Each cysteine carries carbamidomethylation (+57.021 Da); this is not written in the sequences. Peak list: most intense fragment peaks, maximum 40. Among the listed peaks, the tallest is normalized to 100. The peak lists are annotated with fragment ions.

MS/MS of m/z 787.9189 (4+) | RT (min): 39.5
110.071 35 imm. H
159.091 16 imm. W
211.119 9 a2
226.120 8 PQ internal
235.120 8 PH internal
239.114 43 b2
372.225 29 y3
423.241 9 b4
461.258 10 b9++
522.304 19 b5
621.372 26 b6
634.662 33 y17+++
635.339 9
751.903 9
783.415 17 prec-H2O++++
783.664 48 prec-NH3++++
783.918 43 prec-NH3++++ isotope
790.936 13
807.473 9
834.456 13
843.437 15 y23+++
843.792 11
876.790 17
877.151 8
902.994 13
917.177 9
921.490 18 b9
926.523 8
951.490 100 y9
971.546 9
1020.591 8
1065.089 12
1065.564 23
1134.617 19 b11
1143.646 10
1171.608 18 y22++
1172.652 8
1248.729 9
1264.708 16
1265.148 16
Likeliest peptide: HTIAVVWGGVNIPHSPYRVNIGQGSHPQK
Chance of being right: 0.90
Chemical formula: C142H218N44O38
Monoisotopic mass: 3147.6479 Da
Intensity explained: 69%
Organism: Homo sapiens
Neutral mass: 3147.646 Da
Residues the ladder does not order: H1-T2, I3-A4, V10-N11, P13-N20, I21-H26, P27-K29

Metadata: Origin (species): Homo sapiens. Digestion: trypsin. Fragmentation method: HCD.